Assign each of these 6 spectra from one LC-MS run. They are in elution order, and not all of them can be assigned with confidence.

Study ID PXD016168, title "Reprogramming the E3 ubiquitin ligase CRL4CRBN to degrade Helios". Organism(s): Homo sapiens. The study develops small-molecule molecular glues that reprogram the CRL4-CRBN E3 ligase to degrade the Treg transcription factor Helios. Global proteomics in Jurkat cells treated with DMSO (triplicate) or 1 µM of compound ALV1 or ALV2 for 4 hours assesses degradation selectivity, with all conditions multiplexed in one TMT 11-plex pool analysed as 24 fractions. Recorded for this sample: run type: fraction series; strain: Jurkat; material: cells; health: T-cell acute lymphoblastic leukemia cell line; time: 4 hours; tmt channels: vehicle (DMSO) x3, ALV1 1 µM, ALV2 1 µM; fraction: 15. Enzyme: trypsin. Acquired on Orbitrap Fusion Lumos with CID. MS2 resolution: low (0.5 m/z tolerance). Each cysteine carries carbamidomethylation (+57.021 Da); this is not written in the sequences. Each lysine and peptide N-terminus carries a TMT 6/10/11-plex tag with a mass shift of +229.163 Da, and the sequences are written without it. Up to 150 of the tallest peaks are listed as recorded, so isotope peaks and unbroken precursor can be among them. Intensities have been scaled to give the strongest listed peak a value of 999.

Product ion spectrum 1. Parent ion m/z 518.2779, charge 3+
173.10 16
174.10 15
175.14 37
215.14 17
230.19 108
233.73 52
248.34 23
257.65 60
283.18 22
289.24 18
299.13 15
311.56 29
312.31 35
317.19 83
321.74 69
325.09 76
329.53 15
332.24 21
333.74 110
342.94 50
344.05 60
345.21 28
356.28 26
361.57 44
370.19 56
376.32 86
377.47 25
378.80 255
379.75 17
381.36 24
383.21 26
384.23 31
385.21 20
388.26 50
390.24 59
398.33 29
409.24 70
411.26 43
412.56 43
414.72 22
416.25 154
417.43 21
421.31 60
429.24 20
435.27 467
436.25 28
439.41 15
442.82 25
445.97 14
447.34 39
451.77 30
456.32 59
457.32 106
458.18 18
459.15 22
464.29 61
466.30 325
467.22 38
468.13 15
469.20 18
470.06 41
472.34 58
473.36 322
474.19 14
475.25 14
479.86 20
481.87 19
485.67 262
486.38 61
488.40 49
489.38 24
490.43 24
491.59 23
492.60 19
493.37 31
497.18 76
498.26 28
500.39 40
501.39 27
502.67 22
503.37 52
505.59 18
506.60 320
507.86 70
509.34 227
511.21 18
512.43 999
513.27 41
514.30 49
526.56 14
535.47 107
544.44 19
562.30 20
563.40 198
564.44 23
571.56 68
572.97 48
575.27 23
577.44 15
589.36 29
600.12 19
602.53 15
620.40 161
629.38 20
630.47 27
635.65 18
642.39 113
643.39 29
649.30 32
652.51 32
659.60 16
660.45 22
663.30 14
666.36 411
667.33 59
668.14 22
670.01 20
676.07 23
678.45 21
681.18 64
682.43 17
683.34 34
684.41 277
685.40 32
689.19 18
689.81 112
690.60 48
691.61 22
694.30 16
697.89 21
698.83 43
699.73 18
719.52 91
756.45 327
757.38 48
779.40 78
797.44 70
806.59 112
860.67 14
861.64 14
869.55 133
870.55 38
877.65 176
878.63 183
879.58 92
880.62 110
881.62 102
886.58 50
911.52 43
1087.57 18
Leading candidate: NLGQNLW(diox)GPHR (0.90)
Mass error: +0.6 ppm
Backbone bonds with an ion: 8 of 10
Protein: Protein RCC2 (RCC2, Q9P258)
Location: 131-141
Ions assigned:
parent-H2O+++ 512.43
b6++ 435.27
b5 756.45
y4 466.30
y5 684.41
b5++ 378.80
b6 869.55
b4 642.39
b10++ 689.81
b7-H2O++ 535.47
b2 457.32
y3 409.24
y6 797.44
a3 486.38
b3 514.30
b5 isotope 757.38
y7 911.52
y4 isotope 467.22
b6 isotope 870.55
y1 175.14
y5 isotope 685.40
b4 isotope 643.39
b2 isotope 458.18

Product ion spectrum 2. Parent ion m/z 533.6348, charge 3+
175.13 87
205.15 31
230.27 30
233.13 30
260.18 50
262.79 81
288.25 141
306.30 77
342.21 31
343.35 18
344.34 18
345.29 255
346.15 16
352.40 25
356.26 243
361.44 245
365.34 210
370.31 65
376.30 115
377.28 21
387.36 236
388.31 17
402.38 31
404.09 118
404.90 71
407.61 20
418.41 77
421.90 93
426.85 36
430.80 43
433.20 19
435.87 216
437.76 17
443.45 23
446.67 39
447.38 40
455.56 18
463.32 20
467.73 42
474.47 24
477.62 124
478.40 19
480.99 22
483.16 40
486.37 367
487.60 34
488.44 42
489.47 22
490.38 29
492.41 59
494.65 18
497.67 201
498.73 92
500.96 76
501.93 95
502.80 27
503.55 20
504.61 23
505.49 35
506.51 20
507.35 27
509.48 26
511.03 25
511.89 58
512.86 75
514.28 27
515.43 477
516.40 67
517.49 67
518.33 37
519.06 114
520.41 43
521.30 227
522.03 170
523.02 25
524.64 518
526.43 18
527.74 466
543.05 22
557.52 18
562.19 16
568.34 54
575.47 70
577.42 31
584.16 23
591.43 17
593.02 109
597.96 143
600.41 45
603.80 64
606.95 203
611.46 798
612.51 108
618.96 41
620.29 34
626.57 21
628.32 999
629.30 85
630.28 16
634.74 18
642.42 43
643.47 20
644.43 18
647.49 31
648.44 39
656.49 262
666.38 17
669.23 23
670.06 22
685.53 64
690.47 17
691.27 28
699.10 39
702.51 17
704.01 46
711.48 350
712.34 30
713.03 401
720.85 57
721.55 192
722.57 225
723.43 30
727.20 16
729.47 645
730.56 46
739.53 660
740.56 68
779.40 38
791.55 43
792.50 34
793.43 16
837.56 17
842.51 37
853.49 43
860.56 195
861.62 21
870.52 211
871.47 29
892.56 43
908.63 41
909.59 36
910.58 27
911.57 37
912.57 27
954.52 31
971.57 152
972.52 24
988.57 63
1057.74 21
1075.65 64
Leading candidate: N(deam)GLITMQSHVIR (0.99)
Mass error: +0.8 ppm
Backbone bonds with an ion: 11 of 11
Protein: General transcription factor 3C polypeptide 1 (GTF3C1, Q12789)
Location: 219-230
Ions assigned:
y11++ 628.32
y5 611.46
y6 739.53
b5 729.47
b3 515.43
parent-H2O+++ 527.74
b11++ 713.03
y8++ 486.37
b5-H2O 711.48
b10++ 656.49
b1 345.29
y6-H2O++ 361.44
y3 387.36
y7++ 435.87
y7 870.52
b5++ 365.34
b9++ 606.95
b6 860.56
y8 971.57
b9-H2O++ 597.96
y2 288.25
y5 isotope 612.51
b6-H2O++ 421.90
y1 175.13
y4++ 262.79
y6 isotope 740.56
b3 isotope 516.40
b8 1075.65
b7 988.57
b5 isotope 730.56
b2 402.38
b5-H2O isotope 712.34
y7 isotope 871.47
y8 isotope 972.52
b6 isotope 861.62
y3 isotope 388.31

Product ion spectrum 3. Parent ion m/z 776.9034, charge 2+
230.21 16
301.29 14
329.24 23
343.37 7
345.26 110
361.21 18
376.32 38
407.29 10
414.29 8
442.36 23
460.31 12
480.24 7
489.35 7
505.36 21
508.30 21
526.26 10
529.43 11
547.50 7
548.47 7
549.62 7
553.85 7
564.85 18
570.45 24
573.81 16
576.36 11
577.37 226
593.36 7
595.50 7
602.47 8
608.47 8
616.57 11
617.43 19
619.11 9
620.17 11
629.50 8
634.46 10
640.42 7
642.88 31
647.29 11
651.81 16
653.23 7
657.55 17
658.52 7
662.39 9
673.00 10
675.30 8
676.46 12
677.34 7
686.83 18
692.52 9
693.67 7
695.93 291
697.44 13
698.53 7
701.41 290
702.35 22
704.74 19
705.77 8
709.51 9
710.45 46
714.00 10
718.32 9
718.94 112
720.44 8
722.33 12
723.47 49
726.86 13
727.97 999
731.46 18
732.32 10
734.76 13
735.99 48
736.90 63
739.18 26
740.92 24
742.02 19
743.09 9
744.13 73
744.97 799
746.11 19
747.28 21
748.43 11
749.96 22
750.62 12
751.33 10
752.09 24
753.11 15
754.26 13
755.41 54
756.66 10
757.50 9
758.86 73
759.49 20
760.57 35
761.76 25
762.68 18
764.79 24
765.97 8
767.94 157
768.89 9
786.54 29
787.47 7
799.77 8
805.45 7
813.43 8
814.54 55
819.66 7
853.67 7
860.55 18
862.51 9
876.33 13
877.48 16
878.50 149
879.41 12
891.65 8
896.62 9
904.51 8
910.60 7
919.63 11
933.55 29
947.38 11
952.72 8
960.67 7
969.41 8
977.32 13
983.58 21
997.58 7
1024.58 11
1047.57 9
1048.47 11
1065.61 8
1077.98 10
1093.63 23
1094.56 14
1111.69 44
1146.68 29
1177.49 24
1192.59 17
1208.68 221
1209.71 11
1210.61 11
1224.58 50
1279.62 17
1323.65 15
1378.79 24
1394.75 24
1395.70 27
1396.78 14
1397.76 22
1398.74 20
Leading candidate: VLQSEFCN(deam)AVR (0.90)
Mass error: +0.3 ppm
Backbone bonds with an ion: 8 of 10
Protein: Protein lin-7 homolog C (LIN7C, Q9NUP9)
Location: 41-51
Ions assigned:
b8 1208.68
parent-H2O++ 767.94
y7-H2O 878.50
y3 345.26
y10 1224.58
b5 786.54
b6 933.55
b3 570.45
b10 1378.79
b2 442.36
b1 329.24
b7 1093.63
y8 983.58
b8 isotope 1209.71
b5 isotope 787.47

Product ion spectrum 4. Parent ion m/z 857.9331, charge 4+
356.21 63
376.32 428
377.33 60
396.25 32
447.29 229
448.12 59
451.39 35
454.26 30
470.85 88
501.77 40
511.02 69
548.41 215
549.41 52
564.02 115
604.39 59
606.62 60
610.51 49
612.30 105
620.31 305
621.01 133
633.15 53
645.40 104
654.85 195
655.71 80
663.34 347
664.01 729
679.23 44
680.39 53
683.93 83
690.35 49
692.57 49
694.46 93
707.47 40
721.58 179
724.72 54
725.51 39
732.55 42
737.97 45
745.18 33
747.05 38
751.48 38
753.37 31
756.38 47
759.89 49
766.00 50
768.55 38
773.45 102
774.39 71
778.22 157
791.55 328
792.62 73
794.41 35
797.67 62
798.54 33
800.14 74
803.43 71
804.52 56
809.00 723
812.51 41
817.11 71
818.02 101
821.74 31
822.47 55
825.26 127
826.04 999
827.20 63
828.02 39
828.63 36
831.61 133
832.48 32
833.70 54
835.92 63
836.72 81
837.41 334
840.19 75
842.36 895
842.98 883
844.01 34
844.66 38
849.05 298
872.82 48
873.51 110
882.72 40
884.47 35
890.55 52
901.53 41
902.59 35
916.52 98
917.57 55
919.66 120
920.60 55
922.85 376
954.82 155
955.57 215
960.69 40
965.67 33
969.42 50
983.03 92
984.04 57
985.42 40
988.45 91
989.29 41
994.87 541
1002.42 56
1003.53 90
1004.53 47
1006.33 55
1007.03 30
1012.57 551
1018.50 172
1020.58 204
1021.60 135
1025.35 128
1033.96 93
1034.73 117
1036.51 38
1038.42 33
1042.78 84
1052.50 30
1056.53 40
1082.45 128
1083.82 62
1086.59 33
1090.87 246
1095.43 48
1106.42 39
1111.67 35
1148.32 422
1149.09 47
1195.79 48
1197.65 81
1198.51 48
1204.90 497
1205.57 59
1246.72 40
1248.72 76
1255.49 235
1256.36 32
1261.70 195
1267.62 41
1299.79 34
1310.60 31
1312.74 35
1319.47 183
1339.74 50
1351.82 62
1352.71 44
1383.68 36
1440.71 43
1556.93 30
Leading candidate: TSNHVGN(deam)GEISPMEPQGTLDITQQDTAK as its M+1 isotope (0.80); alternatively TSN(deam)HVGNGEISPMEPQGTLDITQQDTAK as its M+1 isotope (0.10)
Protein: AT-rich interactive domain-containing protein 2 (ARID2, Q68CP9)
Location: 1381-1408
Ions assigned (best match):
b14++ 842.36
b11++ 664.01
b21++ 1204.90
y1 376.32
b20++ 1148.32
y4 663.34
y5 791.55
b10++ 620.31
b19++ 1090.87
b22++ 1255.49
y2 447.29
y3 548.41
y7 1020.58
b23++ 1319.47
b13++ 778.22
y7 isotope 1021.60
y6 919.66
b9++ 564.02
y4-H2O 645.40
y5-H2O 773.45
b18++ 1033.96
b7++ 470.85
y17-H2O++ 1042.78
y9 1248.72
y5 isotope 792.62
y1 isotope 377.33
y2 isotope 448.12
y6 isotope 920.60
y3 isotope 549.41
y6-H2O 901.53

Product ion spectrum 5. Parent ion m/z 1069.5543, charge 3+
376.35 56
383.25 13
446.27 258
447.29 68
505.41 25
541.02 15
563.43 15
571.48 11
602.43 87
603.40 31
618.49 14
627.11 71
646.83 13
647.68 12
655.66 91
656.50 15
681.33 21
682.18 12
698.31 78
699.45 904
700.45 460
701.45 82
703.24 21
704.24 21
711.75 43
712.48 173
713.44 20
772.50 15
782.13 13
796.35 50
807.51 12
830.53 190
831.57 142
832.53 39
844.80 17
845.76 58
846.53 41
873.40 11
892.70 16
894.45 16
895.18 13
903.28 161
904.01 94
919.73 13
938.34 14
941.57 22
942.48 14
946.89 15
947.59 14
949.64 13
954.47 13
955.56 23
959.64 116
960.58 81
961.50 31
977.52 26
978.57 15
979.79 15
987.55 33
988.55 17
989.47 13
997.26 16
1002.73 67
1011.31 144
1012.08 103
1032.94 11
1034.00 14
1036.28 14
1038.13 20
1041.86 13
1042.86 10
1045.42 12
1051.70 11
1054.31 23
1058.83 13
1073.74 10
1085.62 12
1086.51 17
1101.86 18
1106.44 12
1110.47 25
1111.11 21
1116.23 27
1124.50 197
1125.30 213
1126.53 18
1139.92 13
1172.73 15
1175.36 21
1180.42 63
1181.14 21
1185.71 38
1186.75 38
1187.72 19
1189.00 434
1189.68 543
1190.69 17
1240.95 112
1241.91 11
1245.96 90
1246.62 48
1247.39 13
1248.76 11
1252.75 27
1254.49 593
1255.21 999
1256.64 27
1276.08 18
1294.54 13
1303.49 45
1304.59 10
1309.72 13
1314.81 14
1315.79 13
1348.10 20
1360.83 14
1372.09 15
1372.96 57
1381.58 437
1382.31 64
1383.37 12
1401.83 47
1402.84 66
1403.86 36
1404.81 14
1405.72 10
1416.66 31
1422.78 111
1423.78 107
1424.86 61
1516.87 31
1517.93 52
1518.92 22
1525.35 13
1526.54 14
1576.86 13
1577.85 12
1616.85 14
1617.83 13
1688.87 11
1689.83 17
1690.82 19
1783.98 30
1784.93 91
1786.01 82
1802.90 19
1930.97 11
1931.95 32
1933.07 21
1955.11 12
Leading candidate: TDPGTATN(deam)HQGLPAVDSEILEMPPEK (0.85)
Mass error: +6.0 ppm
Backbone bonds with an ion: 12 of 25
Protein: UBX domain-containing protein 7 (UBXN7, O94888)
Location: 373-398
Ions assigned:
y4 699.45
b22++ 1254.49
y4 isotope 700.45
y24++ 1381.58
b21++ 1189.00
b2 446.27
b20++ 1124.50
y5 830.53
b12++ 712.48
b16++ 903.28
b18++ 1011.31
y6 959.64
b22-H2O++ or b22-NH3++ 1245.96
y3 602.43
y6 isotope 960.58
b2 isotope 447.29
y1 376.35
y10 1401.83
y8 1185.71
y3 isotope 603.40
y11 1516.87
y14 1783.98
y16++ 977.52
y2 505.41
y6-H2O 941.57
y6-H2O isotope 942.48

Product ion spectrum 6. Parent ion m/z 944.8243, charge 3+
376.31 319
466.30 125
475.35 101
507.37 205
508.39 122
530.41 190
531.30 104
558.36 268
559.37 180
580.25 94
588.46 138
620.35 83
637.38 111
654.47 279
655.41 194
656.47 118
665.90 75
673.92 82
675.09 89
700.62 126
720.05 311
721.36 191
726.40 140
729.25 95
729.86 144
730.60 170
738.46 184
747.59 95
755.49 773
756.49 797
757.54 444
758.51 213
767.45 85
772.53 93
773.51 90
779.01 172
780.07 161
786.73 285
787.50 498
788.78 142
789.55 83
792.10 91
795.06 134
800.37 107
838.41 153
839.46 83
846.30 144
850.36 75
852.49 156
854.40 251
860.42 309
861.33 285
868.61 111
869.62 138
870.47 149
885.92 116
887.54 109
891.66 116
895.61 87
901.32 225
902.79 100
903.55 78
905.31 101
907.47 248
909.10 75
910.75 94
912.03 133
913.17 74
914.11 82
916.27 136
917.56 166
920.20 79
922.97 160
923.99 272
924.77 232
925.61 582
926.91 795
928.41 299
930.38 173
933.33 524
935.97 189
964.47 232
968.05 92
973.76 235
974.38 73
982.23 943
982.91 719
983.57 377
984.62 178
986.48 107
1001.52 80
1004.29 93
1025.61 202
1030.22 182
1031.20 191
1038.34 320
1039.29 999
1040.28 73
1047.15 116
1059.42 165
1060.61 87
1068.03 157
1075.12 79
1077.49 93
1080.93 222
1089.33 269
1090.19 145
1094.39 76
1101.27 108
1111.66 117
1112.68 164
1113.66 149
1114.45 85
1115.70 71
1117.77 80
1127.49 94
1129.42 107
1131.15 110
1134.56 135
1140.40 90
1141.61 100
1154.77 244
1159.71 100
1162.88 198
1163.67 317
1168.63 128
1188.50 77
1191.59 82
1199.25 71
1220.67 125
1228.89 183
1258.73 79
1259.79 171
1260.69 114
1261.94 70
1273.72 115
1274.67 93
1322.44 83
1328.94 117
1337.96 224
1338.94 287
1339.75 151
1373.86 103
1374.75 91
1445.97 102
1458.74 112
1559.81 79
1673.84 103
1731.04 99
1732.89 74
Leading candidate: RGDQIMEVN(deam)GQNFENITFMK as its M+2 isotope (0.60); alternatively RGDQ(deam)IMEVNGQNFENITFMK as its M+2 isotope (0.25)
Ions assigned (best match):
b15++ 982.23
y4 755.49
b16++ 1038.34
y1 376.31
b13++ 860.42
y3 654.47
b17++ 1089.33
b3 558.36
y2 507.37
b18++ 1162.88
a3 or b7++ 530.41
y4-NH3 738.46
b11++ 729.86
y7 1111.66
b9 1273.72
b11 1458.74
y3-NH3 or b9++ 637.38
y5 868.61
b8-NH3 1141.61
b9 isotope 1274.67
y8 1258.73
b10++ 665.90